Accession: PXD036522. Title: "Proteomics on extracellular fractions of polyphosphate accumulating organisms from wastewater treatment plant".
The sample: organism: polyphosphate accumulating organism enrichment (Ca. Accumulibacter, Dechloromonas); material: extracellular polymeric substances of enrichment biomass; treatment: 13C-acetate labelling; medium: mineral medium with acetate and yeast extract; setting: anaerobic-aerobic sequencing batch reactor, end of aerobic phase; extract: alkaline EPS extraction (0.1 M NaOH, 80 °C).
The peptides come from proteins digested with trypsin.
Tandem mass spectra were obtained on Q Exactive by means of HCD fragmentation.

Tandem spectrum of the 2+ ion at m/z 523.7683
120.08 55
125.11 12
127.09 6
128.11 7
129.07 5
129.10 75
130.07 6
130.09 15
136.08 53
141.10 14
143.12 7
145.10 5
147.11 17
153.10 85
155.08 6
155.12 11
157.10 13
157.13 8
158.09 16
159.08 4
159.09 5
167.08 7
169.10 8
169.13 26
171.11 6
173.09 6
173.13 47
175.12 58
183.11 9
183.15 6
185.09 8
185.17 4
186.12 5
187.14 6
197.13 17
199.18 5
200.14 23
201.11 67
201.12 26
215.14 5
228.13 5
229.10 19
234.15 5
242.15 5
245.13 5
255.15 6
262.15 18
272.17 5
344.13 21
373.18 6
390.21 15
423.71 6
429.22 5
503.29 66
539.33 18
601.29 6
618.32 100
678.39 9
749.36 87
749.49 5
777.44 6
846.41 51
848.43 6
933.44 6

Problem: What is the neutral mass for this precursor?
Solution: Take the m/z, subtract 1.00728, multiply what remains by 2, and you get 1045.522 Da.

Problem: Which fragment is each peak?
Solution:
- y1, 175.12
- y2, 262.15
- y3, 390.21
- y4, 503.29
- y5, 618.32
- y6, 749.36
- y7, 846.41
- y7 2+, 423.71
- y8, 933.44
- b2, 201.12
- b4, 429.22
- y1-NH3, 158.09
- y2-NH3, 245.13
- y3-NH3, 373.18
- y5-NH3, 601.29
- b2-H2O, 183.11
- a2, 173.13
- internal SP-CO, 157.10
- internal SP-H2O, 167.08
- internal SP, 185.09
- internal PM-CO, 201.11
- internal PM, 229.10
- internal LQ, 242.15
- internal PMD, 344.13

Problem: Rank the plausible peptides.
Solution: LSPMDLQSR (prob. 99%)

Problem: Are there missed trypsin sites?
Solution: No site was missed.

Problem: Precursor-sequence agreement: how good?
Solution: The mass error is -0.6 ppm, as the calculated m/z is 523.7686.

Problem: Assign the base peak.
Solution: m/z 618.32 represents y5, namely the last 5 residues (DLQSR), charge 1+.